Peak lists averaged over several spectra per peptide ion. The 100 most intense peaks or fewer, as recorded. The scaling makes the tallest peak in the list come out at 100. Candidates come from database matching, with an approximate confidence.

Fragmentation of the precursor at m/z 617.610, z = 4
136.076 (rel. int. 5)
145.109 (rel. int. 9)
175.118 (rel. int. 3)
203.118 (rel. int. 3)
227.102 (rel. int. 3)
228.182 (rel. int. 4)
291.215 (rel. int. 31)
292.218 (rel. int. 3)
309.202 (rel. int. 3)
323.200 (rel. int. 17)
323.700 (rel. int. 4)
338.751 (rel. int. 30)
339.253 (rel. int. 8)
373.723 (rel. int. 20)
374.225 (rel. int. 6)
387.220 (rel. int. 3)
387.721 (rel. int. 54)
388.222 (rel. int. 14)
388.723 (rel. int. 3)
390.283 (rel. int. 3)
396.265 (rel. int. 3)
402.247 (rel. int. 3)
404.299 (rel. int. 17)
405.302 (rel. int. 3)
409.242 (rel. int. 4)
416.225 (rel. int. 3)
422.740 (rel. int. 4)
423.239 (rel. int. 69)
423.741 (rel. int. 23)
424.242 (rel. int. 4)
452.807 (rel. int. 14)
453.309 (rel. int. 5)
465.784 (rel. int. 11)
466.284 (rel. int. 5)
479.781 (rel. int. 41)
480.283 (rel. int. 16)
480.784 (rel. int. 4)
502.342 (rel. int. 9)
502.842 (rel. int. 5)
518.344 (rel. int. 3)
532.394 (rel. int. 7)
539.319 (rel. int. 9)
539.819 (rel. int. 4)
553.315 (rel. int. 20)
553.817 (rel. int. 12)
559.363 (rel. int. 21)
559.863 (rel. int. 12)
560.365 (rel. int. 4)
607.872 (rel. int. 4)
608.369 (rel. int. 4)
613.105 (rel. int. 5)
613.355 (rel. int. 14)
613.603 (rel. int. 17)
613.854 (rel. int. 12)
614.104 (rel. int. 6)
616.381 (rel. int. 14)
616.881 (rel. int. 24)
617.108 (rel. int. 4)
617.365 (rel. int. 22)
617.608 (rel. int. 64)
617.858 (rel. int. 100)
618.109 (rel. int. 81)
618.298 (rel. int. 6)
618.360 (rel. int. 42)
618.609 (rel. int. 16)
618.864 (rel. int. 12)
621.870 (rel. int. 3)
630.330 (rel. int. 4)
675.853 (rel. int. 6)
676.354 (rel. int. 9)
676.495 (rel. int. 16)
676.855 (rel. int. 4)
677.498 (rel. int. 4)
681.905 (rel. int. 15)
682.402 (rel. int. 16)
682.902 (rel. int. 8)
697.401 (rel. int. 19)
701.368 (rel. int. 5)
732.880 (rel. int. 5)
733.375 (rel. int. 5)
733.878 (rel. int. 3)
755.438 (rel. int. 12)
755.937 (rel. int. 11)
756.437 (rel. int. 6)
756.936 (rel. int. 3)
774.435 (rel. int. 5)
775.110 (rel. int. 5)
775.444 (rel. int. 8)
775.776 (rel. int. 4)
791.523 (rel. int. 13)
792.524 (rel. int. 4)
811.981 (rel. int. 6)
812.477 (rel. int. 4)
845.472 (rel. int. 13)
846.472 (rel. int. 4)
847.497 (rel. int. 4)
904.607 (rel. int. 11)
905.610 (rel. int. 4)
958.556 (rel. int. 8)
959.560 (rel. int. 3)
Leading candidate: [+144.1021]-NK[+144.1021]NEALFMNNVIDK[+144.1021]IK[+144.1021], probability 99%
Modifications: an iTRAQ 4-plex tag on the N-terminus, an iTRAQ 4-plex tag on K2, an iTRAQ 4-plex tag on K14 and an iTRAQ 4-plex tag on K16 | Chemical formula: C99[13C]12H187N27[15N]4O29S | Monoisotopic mass: 2466.4116 Da | Backbone bonds with an ion: 12 of 15 | Order not fixed by the main ion series: N1-N3, M8-N9
Explained peaks: 291.215 = y1+ +K[+144.1021], 404.299 = y2+ +I, 676.495 = y3+ +K[+144.1021], 338.751 = y3++, 791.523 = y4+ +D, 396.265 = y4++, 904.607 = y5+ +I, 452.807 = y5++, 502.342 = y6++ +V, 559.363 = y7++ +N, 681.905 = y9++ +MN, 755.438 = y10++ +F, 811.981 = y11++ +L, 847.497 = y12++ +A, 323.200 = b3++ +[+144.1021]-NK[+144.1021]N, 774.435 = b4+ +E, 387.721 = b4++, 845.472 = b5+ +A, 423.239 = b5++, 958.556 = b6+ +L, 479.781 = b6++, 553.315 = b7++ +F, 675.853 = b9++ +MN, 732.880 = b10++ +N, 607.872 = y8-NH3++, 613.105 = p-H2O++++, 613.355 = p-NH3++++, 617.608 = p++++, 145.109 = tag ion, 292.218 = y1+ 13C, 323.700 = b3++ 13C, 339.253 = y3++ 13C, 388.222 = b4++ 13C, 388.723 = b4++ 13C2, 405.302 = y2+ 13C, 423.741 = b5++ 13C, 424.242 = b5++ 13C2, 453.309 = y5++ 13C, 480.283 = b6++ 13C, 480.784 = b6++ 13C2, 502.842 = y6++ 13C, 553.817 = b7++ 13C, 559.863 = y7++ 13C, 560.365 = y7++ 13C2, 608.369 = y8-NH3++ 13C, 613.603 = p-NH3++++ 13C, 613.854 = p-NH3++++ 13C2, 614.104 = p-NH3++++ 13C3, 617.858 = p++++ 13C, 618.109 = p++++ 13C2, 618.360 = p++++ 13C3, 676.354 = b9++ 13C, 676.855 = b9++ 13C2, 677.498 = y3+ 13C, 682.402 = y9++ 13C, 682.902 = y9++ 13C2, 733.375 = b10++ 13C, 733.878 = b10++ 13C2, 755.937 = y10++ 13C, 756.437 = y10++ 13C2, 756.936 = y10++ 13C3, 792.524 = y4+ 13C, 812.477 = y11++ 13C, 846.472 = b5+ 13C, 905.610 = y5+ 13C, 959.560 = b6+ 13C

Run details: Sample source (organism): Plasmodium falciparum. The fragmentation method was HCD.